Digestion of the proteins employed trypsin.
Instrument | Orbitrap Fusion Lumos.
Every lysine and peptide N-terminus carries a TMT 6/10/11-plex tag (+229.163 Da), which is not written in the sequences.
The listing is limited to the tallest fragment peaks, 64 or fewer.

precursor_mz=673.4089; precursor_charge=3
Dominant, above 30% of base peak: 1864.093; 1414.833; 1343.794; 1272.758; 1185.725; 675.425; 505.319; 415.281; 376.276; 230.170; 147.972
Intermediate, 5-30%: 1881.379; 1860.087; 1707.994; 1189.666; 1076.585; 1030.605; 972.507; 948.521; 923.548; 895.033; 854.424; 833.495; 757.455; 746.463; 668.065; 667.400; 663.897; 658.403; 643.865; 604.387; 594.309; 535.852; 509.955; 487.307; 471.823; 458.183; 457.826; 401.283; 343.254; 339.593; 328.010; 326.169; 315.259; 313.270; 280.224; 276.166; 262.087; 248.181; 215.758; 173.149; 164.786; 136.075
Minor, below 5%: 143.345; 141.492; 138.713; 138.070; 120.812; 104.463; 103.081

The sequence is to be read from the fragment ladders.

A precursor at m/z 673.4089 with charge 3+ means a neutral mass of 2017.205 Da.

The y ions, taken from the C-terminus, build up from water plus a proton (19.018):
y1 376.276: +357.258 = K(+229.16)
y2 505.319: +129.043 = E
y3 604.387: +99.068 = V
y4 675.425: +71.038 = A
y5 746.463: +71.038 = A
y6 833.495: +87.032 = S
y7 948.521: +115.026 = D
y8 1076.585: +128.064 = Q
y9 1189.666: +113.081 = L/I
Interval from the last y ion to the full peptide (MH+): 828.55 = an unassigned stretch

b ladder (N-terminus first), start = proton (1.007):
b1 343.254: +342.247 = L/I with the terminal +229.16
b ion 1185.725: +842.471 = an unassigned stretch
b ion 1272.758: +87.033 = S
b ion 1343.794: +71.036 = A
b ion 1414.833: +71.039 = A
Final b -> MH+ less water: 585.37 = an unassigned stretch

Joining the ladders at b 343.254 and y 1189.666: 486.30 = maybe E + K(+229.16); order not shown

That gives L(486.30 Da)LQDSAAVEK; these steps do not settle the rest. L = Leu or Ile.

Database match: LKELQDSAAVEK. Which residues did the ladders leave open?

K[TMT6plex]E accounts for the 486.30 gap (calc. 486.300).
The peptide's calculated mass is 2017.203 Da.

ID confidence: 0.99
Annotated peaks: 376.276 (y1) | 505.319 (y2) | 604.387 (y3) | 675.425 (y4) | 746.463 (y5) | 833.495 (y6) | 948.521 (y7) | 1076.585 (y8) | 1189.666 (y9) | 343.254 (b1) | 415.281 (b3++) | 471.823 (b4++) | 535.852 (b5++) | 1185.725 (b6) | 1272.758 (b7) | 1343.794 (b8) | 1414.833 (b9) | 757.455 (b10++) | 487.307 (y2-H2O) | 658.403 (y4-NH3) | 315.259 (a1) | 667.400 (parent-H2O+++) | 230.170 (whole tag)